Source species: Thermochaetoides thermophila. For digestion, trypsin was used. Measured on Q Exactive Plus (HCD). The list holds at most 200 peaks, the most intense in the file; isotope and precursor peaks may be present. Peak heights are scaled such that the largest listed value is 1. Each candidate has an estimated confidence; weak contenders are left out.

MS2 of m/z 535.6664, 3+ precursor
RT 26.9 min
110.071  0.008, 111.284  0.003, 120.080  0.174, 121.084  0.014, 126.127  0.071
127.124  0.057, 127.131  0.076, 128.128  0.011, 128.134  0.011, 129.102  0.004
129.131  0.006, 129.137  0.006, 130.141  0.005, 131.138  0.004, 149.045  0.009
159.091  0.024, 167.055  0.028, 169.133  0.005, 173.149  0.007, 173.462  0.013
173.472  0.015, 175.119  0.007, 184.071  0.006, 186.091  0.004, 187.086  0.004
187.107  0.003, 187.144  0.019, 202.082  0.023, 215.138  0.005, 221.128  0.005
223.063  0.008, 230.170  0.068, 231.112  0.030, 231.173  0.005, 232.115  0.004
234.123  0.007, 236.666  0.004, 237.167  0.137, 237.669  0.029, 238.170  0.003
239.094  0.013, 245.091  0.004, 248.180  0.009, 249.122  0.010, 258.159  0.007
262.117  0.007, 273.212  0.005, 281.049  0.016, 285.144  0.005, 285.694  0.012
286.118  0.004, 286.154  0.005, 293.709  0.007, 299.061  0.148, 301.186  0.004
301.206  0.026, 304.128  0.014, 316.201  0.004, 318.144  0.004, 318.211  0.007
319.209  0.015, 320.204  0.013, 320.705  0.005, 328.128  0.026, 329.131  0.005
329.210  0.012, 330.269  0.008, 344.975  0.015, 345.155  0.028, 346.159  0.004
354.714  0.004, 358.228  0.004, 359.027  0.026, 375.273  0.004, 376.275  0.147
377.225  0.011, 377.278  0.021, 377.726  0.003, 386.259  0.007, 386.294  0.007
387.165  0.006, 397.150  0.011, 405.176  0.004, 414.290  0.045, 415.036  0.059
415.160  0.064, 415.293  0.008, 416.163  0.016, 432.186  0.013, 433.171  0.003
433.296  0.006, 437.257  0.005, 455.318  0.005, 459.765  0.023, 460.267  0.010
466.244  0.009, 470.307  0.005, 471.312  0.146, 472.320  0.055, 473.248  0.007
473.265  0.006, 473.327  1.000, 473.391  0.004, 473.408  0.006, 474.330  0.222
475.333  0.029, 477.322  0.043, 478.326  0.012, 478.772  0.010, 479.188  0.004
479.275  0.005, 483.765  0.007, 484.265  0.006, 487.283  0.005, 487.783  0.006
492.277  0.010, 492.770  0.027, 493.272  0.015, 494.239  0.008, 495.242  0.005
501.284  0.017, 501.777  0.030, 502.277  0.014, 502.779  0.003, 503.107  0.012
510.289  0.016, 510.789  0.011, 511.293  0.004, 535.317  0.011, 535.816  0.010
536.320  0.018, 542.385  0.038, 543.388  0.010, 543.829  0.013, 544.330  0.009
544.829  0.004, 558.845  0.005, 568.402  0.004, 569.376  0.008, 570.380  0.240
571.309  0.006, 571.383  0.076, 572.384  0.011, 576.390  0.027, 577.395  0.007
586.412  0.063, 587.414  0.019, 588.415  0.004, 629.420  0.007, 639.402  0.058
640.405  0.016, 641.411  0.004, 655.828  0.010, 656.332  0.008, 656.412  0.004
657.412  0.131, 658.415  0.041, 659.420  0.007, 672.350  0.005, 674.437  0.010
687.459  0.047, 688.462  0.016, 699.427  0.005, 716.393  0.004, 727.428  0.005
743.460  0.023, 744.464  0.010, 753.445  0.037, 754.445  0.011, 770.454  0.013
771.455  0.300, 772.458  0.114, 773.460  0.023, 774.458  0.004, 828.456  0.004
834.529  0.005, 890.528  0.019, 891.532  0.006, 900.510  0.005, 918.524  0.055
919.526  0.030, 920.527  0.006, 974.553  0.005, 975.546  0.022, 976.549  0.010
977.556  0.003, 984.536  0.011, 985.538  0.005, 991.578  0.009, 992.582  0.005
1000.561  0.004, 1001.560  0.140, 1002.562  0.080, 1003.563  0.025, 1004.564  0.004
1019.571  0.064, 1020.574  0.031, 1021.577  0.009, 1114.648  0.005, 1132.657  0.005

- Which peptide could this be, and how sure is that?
  [TMT6plex]-AIGVSNFTIPK[TMT6plex] 0.90

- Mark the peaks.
  m/z 120.080: immonium F
m/z 121.084: immonium F M+1
m/z 126.127: reporter
m/z 127.124: reporter
m/z 127.131: reporter
m/z 128.128: reporter
m/z 128.134: reporter
m/z 129.131: reporter
m/z 129.137: reporter
m/z 130.141: reporter
m/z 131.138: reporter
m/z 184.071: int. SN-H2O
m/z 187.107: int. VS
m/z 187.144: int. TI-CO
m/z 202.082: int. SN
m/z 215.138: int. TI
m/z 221.128: int. FT-CO
m/z 230.170: intact tag
m/z 231.112: int. FT-H2O
m/z 231.173: intact tag M+1
m/z 232.115: int. FT-H2O M+1
m/z 234.123: int. NF-CO
m/z 237.167: y2++
m/z 237.669: y2++ M+1
m/z 238.170: y2++ M+2
m/z 249.122: int. FT
m/z 262.117: int. NF
m/z 273.212: a1
m/z 293.709: y3++
m/z 301.206: b1
m/z 376.275: y1
m/z 377.278: y1 M+1
m/z 386.294: a2
m/z 414.290: b2
m/z 415.293: b2 M+1
m/z 455.318: y2-H2O
m/z 471.312: b3
m/z 473.327: y2
m/z 474.330: y2 M+1
m/z 475.333: y2 M+2
m/z 542.385: a4
m/z 543.388: a4 M+1
m/z 568.402: y3-H2O
m/z 570.380: b4
m/z 571.383: b4 M+1
m/z 572.384: b4 M+2
m/z 586.412: y3
m/z 587.414: y3 M+1
m/z 588.415: y3 M+2
m/z 629.420: a5
m/z 639.402: b5-H2O
m/z 640.405: b5-H2O M+1
m/z 641.411: b5-H2O M+2
m/z 657.412: b5
m/z 658.415: b5 M+1
m/z 659.420: b5 M+2
m/z 687.459: y4
m/z 688.462: y4 M+1
m/z 743.460: a6
m/z 744.464: a6 M+1
m/z 753.445: b6-H2O
m/z 754.445: b6-H2O M+1
m/z 771.455: b6
m/z 772.458: b6 M+1
m/z 773.460: b6 M+2
m/z 774.458: b6 M+3
m/z 834.529: y5
m/z 890.528: a7
m/z 891.532: a7 M+1
m/z 900.510: b7-H2O
m/z 918.524: b7
m/z 919.526: b7 M+1
m/z 920.527: b7 M+2
m/z 991.578: a8
m/z 992.582: a8 M+1
m/z 1001.560: b8-H2O
m/z 1002.562: b8-H2O M+1
m/z 1003.563: b8-H2O M+2
m/z 1004.564: b8-H2O M+3
m/z 1019.571: b8
m/z 1020.574: b8 M+1
m/z 1021.577: b8 M+2
m/z 1114.648: b9-H2O
m/z 1132.657: b9

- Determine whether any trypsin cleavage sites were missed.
  Missed cleavages: none.

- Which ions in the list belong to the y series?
  y1, y2, y3, y4 and y5.

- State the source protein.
  NADP-dependent oxidoreductase domain-containing protein (CTHT_0031880, G0S4W2, Chaetomium thermophilum), residues 165 to 175.

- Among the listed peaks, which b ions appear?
  b1, b2, b3, b4, b5, b6, b7, b8 and b9.